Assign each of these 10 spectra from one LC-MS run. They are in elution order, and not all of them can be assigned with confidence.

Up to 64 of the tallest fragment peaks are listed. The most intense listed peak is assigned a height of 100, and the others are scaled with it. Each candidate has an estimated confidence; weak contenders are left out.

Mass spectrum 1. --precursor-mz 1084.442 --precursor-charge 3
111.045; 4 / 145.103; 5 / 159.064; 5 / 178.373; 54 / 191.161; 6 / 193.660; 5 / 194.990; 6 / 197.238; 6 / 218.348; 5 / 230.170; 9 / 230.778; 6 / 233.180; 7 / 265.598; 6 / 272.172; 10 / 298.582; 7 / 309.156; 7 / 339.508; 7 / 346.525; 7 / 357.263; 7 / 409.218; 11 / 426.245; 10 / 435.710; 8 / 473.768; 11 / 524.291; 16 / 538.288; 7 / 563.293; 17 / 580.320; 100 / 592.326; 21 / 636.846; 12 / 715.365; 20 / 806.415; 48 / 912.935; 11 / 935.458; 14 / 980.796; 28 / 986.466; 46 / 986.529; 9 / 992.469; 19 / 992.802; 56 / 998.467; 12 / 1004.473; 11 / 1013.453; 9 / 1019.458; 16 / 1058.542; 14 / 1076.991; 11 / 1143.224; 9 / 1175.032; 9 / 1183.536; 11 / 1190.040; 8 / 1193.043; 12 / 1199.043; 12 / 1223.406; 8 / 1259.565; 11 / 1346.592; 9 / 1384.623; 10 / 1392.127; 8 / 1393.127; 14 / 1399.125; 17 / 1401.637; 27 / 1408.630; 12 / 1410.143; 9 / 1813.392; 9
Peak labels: y2+ 272.17, internal PGPG 309.16, y4-NH3+ 409.22, y4+ 426.25, b6++ 473.77, b7++ 538.29, y6-NH3+ 563.29, y6+ 580.32, b3+ 592.33, b11++ 715.37, y8+ 806.42, y9+ 935.46, y10-H3PO4+ 1004.47, b7-NH3+ 1058.54
Leading candidate: (tmtpro)-SAEPTREPGAEAES(ph)GS(ph)ES(ph)EPEPGPGPR
Confidence: moderate, 80%
Competing matches: something else, very low, 20%

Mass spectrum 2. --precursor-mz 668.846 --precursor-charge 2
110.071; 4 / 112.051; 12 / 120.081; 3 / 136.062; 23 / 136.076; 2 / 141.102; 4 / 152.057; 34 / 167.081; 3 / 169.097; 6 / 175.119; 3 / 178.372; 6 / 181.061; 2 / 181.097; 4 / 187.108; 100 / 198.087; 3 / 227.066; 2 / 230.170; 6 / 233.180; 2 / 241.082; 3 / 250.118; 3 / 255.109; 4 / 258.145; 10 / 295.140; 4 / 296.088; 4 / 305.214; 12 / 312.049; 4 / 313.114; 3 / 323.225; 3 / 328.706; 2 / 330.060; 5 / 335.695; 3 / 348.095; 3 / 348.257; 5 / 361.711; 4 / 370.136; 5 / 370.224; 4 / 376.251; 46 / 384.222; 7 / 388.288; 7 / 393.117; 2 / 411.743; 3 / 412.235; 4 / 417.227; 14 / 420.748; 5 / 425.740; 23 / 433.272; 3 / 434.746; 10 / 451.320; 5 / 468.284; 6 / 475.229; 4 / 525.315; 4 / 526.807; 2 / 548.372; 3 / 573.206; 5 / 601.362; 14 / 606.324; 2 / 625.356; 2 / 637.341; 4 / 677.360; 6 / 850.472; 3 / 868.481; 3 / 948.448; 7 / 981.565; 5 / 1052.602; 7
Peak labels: y2-H2O+ 169.10, y2+ 187.11, y3+ 258.15, whole tag 305.21, a1+ 348.26, b1+ 376.25, internal PQS(ph) 393.12, b3+ 601.36, b6-H3PO4+ 868.48, b6-H2O+ 948.45, b7-H3PO4+ 981.57, b8-H3PO4+ 1052.60
Leading candidate: (tmtpro)-APQS(ph)PTLAPA
Confidence: very high, 99%
Backbone bonds with an ion: 4 of 9
Order not fixed by the main ion series: P2-Q3, S4-L7, P9-A10

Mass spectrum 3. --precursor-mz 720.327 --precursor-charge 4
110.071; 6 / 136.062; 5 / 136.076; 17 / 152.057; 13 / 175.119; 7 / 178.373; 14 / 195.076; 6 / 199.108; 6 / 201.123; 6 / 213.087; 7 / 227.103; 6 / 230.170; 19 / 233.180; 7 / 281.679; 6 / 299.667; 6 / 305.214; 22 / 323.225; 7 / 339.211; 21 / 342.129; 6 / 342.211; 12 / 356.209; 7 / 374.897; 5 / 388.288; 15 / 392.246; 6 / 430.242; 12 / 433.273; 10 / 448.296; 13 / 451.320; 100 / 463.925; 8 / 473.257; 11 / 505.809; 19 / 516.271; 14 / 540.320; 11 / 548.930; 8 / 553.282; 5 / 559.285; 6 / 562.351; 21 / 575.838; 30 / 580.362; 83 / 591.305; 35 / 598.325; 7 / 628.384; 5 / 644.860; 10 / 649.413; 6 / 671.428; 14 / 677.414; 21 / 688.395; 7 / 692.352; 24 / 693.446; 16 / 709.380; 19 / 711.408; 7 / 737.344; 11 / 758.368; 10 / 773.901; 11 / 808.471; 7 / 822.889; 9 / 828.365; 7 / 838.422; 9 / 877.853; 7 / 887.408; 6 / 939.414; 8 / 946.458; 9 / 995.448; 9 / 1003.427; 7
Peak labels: y2-H2O++ 281.68, whole tag 305.21, b1+ 392.25, b3++ 448.30, y1+ 451.32, b4++ 505.81, b5-H3PO4++ 540.32, y2-H2O+ 562.35, b6-H3PO4++ 575.84, y2+ 580.36, y3+ 693.45, y4+ 808.47
Leading candidate: (tmtpro)-SAK(tmtpro)DS(ph)AS(ph)S(ph)EEETDLEK(tmtpro)
Confidence: low, 60%
Competing matches: (tmtpro)-SAK(tmtpro)DS(ph)ASS(ph)EEET(ph)DLEK(tmtpro), very low, 20%; (tmtpro)-SAK(tmtpro)DS(ph)AS(ph)SEEET(ph)DLEK(tmtpro), very low, 20%
The doubt is over which residue is modified.

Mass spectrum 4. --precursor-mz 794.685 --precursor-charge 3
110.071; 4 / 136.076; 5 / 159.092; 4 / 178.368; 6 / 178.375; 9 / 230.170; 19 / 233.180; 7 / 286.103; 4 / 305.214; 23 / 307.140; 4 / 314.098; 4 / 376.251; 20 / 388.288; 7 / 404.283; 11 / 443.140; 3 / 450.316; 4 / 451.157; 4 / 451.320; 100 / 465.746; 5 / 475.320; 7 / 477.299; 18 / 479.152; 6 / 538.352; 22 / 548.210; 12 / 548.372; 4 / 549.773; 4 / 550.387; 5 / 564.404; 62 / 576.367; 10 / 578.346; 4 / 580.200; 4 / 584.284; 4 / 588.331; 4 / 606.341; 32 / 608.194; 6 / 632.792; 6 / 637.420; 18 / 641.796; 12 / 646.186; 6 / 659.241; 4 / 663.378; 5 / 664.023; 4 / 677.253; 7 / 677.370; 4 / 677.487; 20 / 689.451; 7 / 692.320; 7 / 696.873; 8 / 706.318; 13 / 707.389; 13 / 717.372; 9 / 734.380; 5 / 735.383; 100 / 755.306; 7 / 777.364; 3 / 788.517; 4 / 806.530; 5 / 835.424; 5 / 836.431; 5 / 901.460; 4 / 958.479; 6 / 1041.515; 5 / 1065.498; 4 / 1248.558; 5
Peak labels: whole tag 305.21, b1+ 376.25, y1+ 451.32, b2+ 477.30, y2+ 564.40, a3+ 578.35, b3-H2O+ 588.33, b3+ 606.34, y3+ 677.49, a4+ 707.39, b4-H2O+ 717.37, b4+ 735.38, y4-H2O+ 788.52, y4+ 806.53, b6-H3PO4+ 901.46, b7-H3PO4+ 958.48
Leading candidate: (tmtpro)-ATEEPS(ph)GT(ph)GS(ph)DELIK(tmtpro)
Confidence: high, 95%
Backbone bonds with an ion: 8 of 14
Order not fixed by the main ion series: P5-D11

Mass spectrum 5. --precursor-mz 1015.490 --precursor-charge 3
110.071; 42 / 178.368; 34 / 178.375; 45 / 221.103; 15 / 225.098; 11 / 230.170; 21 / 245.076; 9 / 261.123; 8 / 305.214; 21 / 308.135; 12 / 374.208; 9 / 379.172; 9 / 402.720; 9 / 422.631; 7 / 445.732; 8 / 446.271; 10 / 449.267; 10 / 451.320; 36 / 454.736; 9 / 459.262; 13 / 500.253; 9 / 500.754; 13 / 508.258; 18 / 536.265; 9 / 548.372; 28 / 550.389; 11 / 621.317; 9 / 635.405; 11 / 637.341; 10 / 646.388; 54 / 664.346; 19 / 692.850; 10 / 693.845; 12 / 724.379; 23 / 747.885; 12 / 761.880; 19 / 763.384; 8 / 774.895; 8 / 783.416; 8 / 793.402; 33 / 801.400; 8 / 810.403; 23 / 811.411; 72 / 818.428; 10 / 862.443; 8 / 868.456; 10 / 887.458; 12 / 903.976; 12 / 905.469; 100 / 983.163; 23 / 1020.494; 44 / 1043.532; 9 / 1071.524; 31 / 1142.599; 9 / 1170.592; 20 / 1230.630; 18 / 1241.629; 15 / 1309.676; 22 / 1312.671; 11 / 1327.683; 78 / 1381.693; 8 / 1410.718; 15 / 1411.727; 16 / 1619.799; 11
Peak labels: H immonium 110.07, internal PY 261.12, whole tag 305.21, y4+ 446.27, b2+ 449.27, b4+ 637.34, y6+ 646.39, y13++ 664.35, b5+ 724.38, a6+ 783.42, b6-H2O+ 793.40, b14-H3PO4++ 810.40, b6+ 811.41, y9-H2O+ 887.46, y9+ 905.47, y10+ 1020.49, a8+ 1043.53, b8+ 1071.52, a9+ 1142.60, b9+ 1170.59, y12+ 1230.63, b10+ 1241.63, y13-H2O+ 1309.68, b11+ 1312.67, y13+ 1327.68, b12-H3PO4+ 1381.69, y14-H2O+ 1410.72, y14-H2O+ isotope 1411.73, b14-H3PO4+ 1619.80
Leading candidate: (tmtpro)-GSTSSSPYVAAS(ph)HTPPIN(deam)GSDSILGTR
Confidence: high, 90%
Backbone bonds with an ion: 14 of 26
Order not fixed by the main ion series: G1-S2, T3-S4, P7-Y8, S12-T14, P16-I17, G19-D21, S22-I23, L24-R27

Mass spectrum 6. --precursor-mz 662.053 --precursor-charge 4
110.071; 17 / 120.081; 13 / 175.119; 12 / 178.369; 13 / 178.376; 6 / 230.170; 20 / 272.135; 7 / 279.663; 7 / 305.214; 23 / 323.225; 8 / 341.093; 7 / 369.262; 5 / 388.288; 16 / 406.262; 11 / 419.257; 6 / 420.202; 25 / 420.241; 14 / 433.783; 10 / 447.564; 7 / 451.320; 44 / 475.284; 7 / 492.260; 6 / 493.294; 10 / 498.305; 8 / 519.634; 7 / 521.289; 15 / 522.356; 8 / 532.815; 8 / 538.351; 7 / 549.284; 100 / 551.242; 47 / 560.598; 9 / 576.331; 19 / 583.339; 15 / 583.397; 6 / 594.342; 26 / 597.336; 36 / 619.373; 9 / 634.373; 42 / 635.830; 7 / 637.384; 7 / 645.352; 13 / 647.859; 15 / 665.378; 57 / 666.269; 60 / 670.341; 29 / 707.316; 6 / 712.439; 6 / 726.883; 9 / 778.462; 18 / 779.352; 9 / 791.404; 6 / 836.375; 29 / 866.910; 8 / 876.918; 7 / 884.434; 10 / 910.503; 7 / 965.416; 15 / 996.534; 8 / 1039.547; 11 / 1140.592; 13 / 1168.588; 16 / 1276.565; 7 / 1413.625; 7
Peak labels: H immonium 110.07, y1+ 175.12, y2-NH3+ 272.14, whole tag 305.21, b1+ 406.26, y3+ 420.20, b2-H2O+ 475.28, b2+ 493.29, y4+ 551.24, b12+++ 560.60, b3-H2O+ 576.33, b3+ 594.34, b9++ 635.83, a4+ 637.38, b4+ 665.38, y5+ 666.27, b10-H3PO4++ 670.34, y12-H3PO4++ 707.32, b11-H3PO4++ 726.88, b5+ 778.46, y6+ 779.35, b12-H3PO4++ 791.40, y7+ 836.38, b14-H3PO4++ 884.43, y8+ 965.42, b7+ 996.53, y11-H3PO4+ 1276.57, y12-H3PO4+ 1413.63
Leading candidate: (tmtpro)-TSTAIMSHHS(ph)LEEGLDMMNR via the M+1 peak
Confidence: very high, 99%
Backbone bonds with an ion: 14 of 19
Order not fixed by the main ion series: M6-S7, S10-E12, M18-N19

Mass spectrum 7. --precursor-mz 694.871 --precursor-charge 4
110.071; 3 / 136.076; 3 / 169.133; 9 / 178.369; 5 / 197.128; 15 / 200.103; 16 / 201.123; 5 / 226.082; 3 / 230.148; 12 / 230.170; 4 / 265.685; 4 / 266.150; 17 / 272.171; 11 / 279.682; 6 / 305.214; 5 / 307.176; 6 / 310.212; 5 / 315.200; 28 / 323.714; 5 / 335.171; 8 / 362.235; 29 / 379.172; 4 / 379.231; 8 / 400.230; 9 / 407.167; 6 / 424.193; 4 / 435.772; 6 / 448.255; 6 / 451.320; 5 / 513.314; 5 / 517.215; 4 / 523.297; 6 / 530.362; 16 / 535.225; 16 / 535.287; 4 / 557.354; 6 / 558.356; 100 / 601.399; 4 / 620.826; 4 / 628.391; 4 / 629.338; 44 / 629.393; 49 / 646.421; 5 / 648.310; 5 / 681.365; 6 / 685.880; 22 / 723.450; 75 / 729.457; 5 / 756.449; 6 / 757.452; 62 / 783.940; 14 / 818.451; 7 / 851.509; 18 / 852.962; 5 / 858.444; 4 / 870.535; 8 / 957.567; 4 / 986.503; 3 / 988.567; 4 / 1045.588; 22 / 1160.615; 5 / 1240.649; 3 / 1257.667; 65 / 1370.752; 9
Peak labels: H immonium 110.07, internal PV-CO 169.13, internal PV 197.13, internal AQ 200.10, internal LS 201.12, y2+ 272.17, whole tag 305.21, internal PVL 310.21, b1+ 362.24, y3+ 400.23, y4+ 513.31, y9++ 523.30, a3+ 530.36, b3+ 558.36, a4+ 601.40, b4+ 629.39, y6+ 723.45, a5+ 729.46, b5+ 757.45, y7+ 851.51, b6+ 870.54, b7+ 957.57, y8+ 988.57, y9+ 1045.59
Leading candidate: (tmtpro)-GPVAQLSSS(ph)PVLPNGHQPLLQPR
Confidence: moderate, 75%
Competing matches: (tmtpro)-GPVAQLSS(ph)SPVLPNGHQPLLQPR, very low, 15%
The doubt is over which residue is modified.

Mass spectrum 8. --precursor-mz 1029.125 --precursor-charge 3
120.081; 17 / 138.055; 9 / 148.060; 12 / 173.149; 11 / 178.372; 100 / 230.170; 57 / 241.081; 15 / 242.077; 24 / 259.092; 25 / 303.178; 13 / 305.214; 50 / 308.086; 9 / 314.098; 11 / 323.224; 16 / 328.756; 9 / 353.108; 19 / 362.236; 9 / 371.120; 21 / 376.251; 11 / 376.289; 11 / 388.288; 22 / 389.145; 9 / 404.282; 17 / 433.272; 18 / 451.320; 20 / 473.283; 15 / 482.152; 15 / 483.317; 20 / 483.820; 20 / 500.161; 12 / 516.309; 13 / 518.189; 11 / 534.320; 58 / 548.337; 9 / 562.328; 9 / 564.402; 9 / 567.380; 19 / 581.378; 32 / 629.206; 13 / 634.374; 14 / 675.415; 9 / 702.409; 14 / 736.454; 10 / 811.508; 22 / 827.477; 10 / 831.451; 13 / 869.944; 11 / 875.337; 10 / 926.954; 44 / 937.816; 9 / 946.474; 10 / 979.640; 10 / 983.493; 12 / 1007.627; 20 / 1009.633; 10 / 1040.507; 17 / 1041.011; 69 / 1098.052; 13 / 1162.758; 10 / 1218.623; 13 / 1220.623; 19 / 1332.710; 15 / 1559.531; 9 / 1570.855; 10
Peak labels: F immonium 120.08, y1+ 148.06, y2-H2O+ 259.09, whole tag 305.21, b1+ 362.24, b2+ 433.27, b3-H2O+ 516.31, b3+ 534.32, b5+ 702.41, b6+ 831.45, b12++ 926.95, b7+ 946.47, b13++ 983.49, b14++ 1041.01
Leading candidate: (tmtpro)-GATPAEDDEDK(tmtpro)DIDLFGS(ph)DEEE
Confidence: high, 90%
Backbone bonds with an ion: 10 of 21
Order not fixed by the main ion series: P4-A5, D8-D12, L15-E21

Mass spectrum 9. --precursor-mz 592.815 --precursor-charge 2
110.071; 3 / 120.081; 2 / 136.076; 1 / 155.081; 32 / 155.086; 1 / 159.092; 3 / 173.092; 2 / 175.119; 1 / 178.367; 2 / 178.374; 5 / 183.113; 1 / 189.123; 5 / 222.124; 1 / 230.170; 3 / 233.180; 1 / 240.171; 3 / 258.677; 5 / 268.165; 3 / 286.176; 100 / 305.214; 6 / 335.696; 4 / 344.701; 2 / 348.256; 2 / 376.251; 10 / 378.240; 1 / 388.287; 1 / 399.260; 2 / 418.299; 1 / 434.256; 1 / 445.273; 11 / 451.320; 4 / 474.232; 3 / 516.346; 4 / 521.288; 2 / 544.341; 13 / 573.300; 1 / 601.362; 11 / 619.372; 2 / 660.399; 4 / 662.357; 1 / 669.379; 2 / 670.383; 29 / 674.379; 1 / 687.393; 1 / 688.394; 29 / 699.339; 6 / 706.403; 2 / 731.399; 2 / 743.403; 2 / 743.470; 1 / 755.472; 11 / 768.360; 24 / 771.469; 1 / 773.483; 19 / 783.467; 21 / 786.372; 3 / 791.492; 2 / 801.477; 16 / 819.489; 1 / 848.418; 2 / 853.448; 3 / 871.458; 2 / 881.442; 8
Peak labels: internal PG 155.08, y2+ 189.12, y3-H2O+ 268.17, y3+ 286.18, whole tag 305.21, a1+ 348.26, b1+ 376.25, y4+ 399.26, b2-H3PO4+ 445.27, b3-H3PO4+ 544.34, b4-H3PO4+ 601.36, b5-H3PO4+ 688.39, b4+ 699.34, b5-H2O+ 768.36, b5+ 786.37, b6-H3PO4+ 801.48, b6-H2O+ 881.44
Leading candidate: (tmtpro)-AS(ph)VGSLPGL
Confidence: very high, 99%
Backbone bonds with an ion: 5 of 8
Order not fixed by the main ion series: S2-G4, G8-L9

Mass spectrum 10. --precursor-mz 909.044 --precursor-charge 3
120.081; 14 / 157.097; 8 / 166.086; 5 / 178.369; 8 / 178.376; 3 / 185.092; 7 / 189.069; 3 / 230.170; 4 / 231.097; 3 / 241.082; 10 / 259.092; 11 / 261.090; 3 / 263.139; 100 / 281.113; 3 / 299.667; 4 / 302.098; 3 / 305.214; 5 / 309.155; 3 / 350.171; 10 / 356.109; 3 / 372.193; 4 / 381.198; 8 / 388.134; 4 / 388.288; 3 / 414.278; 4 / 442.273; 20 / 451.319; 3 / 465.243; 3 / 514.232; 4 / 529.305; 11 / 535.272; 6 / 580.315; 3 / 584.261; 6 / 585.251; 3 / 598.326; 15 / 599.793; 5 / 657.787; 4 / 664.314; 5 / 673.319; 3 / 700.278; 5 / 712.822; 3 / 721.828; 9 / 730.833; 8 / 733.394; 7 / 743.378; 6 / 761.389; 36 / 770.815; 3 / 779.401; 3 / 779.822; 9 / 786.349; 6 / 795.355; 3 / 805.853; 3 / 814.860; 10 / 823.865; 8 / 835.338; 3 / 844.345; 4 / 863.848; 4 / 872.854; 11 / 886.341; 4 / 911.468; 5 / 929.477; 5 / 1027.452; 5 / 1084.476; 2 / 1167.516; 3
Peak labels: F immonium 120.08, internal SP-CO 157.10, y1+ 166.09, internal SP 185.09, internal GM 189.07, internal TE 231.10, internal EE-H2O 241.08, internal EE 259.09, internal ME 261.09, y2+ 263.14, b3-H3PO4++ 299.67, internal DEG 302.10, whole tag 305.21, y3+ 350.17, b4-H3PO4++ 381.20, internal EEE 388.13, a1+ 414.28, b1+ 442.27, b6-H3PO4++ 465.24, b6++ 514.23, b2+ 529.31, b8-H2O++ 584.26, internal PAGTEE 585.25, b3-H3PO4+ 598.33, b9++ 657.79, b10-H3PO4++ 673.32, b11-H3PO4++ 730.83, b4-H3PO4+ 761.39, b11-H2O++ 770.82, b11++ 779.82, b12-H3PO4++ 795.36, b13-H3PO4++ 823.87, b12-H2O++ 835.34, b12++ 844.35, b13-H2O++ 863.85, b13++ 872.85, b6-H3PO4+ 929.48, b6+ 1027.45, b7+ 1084.48, b8-H2O+ 1167.52
Leading candidate: (tmtpro)-HSS(ph)YPAGTEEDEGMEEELSPF
Confidence: high, 95%
Backbone bonds with an ion: 11 of 20
Order not fixed by the main ion series: S3-A6, T8-E9, E10-D11, M14-L18

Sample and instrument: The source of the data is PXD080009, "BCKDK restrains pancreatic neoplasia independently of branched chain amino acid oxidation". Material from Mus musculus was analysed. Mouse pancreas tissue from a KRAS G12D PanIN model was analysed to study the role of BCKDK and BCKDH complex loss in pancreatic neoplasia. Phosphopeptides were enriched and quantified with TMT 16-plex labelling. Pancreas ground under liquid nitrogen, lysed with SDC, S-trap tryptic digestion, TMTpro 16-plex labelling, Fe-NTA phosphopeptide enrichment, nanoLC Orbitrap Fusion Lumos with FAIMS, DDA hrMS2. Recorded for this sample: material: pancreas tissue; extract: phosphopeptide enrichment (Fe-NTA). Digestion enzyme: trypsin. Acquired on Orbitrap Fusion Lumos with HCD.